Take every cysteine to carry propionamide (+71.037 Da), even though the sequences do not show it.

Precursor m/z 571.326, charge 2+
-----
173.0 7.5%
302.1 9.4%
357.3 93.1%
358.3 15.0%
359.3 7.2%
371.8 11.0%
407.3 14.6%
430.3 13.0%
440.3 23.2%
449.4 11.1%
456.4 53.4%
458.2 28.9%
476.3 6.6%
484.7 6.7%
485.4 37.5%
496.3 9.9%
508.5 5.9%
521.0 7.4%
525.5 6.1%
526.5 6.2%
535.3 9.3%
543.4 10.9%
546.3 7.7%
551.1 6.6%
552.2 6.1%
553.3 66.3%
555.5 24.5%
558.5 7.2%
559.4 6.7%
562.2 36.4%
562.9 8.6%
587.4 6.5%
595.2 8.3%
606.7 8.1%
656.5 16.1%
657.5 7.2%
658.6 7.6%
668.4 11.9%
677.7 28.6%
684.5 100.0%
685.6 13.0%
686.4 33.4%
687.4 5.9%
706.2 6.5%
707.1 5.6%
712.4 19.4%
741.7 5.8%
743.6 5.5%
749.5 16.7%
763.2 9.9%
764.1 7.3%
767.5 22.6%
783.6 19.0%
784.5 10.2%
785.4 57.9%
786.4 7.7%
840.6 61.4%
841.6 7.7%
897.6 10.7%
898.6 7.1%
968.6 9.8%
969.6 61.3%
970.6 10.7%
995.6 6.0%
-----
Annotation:
- y3 +PLK, 357.3
- y4 +V, 456.4
- y5 +V, 555.5
- y6 +E, 684.5
- y7 +V, 783.6
- y8 +G, 840.6
- y9 +E, 969.6
- y9++, 485.4
- y10++ +A, 521.0
- b2 +TA, 173.0
- b3 +E, 302.1
- b5 +GV, 458.2
- b6 +E, 587.4
- b7 +V, 686.4
- b8 +V, 785.4
- b10 +PL, 995.6
- y9-H2O++, 476.3
- b5-H2O, 440.3
- b7-H2O, 668.4
- b8-H2O, 767.5
- a5, 430.3
- precursor-H2O++, 562.2
- y3 13C, 358.3
- y6 13C, 685.6
- b7 13C, 687.4
- y7 13C, 784.5
- b8 13C, 786.4
- y8 13C, 841.6
- y9 13C, 970.6
Top candidate: TAEGVEVVPLK
Certainty: secure
Competing matches: -
Modified residues: none; Molecular formula: C51H88N12O17; Theoretical neutral mass: 1140.6390 Da; Observed mass: 1140.637 Da; Order not shown by the fragments: P9-L10

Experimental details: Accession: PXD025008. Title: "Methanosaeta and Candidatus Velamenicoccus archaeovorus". Sample details: run type: fraction series; organism: Methanosaeta and Candidatus Velamenicoccus archaeovorus (enrichment culture); material: cells; medium: methanogenic medium with limonene as carbon source; extract: 10 000 S pellet (10kS cells); fraction: gel slice 02. Peptides were generated by digestion with trypsin. Instrument: LTQ Orbitrap Velos, CID. Expect fragment mass errors of up to 0.5 m/z.